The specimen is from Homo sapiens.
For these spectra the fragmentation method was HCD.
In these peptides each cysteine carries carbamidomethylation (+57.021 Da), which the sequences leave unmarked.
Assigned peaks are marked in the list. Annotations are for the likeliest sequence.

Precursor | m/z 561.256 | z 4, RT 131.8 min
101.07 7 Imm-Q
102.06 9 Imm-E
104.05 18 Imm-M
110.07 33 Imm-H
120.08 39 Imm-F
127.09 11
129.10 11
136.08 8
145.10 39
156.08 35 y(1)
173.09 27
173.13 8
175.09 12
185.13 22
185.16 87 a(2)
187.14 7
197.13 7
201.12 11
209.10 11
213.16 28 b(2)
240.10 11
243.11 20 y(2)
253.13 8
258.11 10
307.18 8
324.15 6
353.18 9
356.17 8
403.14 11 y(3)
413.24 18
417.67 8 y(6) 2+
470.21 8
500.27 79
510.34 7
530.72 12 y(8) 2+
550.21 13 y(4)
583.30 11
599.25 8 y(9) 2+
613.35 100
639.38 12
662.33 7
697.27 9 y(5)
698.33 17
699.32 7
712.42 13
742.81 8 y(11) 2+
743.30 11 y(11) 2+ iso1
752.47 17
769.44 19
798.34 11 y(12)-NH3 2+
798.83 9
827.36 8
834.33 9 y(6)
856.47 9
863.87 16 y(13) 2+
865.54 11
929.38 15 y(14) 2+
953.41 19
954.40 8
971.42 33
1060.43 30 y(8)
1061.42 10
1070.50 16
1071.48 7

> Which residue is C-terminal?
That is histidine (H).

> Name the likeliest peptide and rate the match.
1) VLTAMNQTWHPEHFFCSH, 99%

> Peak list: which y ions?
y1, y2, y3, y4, y5, y6, y8, y9, y11, y13 and y14.